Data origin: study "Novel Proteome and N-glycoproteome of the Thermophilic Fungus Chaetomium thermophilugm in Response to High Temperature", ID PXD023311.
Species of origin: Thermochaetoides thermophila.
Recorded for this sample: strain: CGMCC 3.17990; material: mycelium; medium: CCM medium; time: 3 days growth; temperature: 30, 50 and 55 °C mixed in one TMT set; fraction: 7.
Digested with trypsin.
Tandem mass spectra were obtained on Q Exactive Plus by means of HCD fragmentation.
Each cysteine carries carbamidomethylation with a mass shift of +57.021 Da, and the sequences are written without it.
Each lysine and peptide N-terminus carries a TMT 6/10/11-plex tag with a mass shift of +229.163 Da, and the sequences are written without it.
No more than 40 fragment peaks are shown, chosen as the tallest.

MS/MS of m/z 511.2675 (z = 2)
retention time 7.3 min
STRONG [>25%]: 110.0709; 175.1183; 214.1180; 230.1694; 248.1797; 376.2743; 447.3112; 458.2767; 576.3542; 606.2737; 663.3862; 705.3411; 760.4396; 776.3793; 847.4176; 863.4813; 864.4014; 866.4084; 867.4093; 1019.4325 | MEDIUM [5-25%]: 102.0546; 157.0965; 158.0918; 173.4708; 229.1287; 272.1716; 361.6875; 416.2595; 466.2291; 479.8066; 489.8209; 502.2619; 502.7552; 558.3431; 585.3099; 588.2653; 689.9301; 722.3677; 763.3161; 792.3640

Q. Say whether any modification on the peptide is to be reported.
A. No modifications to list.

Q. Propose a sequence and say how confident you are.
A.
* SCEVAAR | 0.95

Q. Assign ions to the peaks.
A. 102.05 (imm E), 158.09 (y1-NH3), 175.12 (y1), 229.13 (y2-NH3), 230.17 (tag ion), 416.26 (y4), 502.26 (prec-H2O(2+)), 502.76 (prec-NH3(2+)), 588.27 (b3-H2O), 606.27 (b3), 705.34 (b4), 776.38 (b5), 847.42 (b6)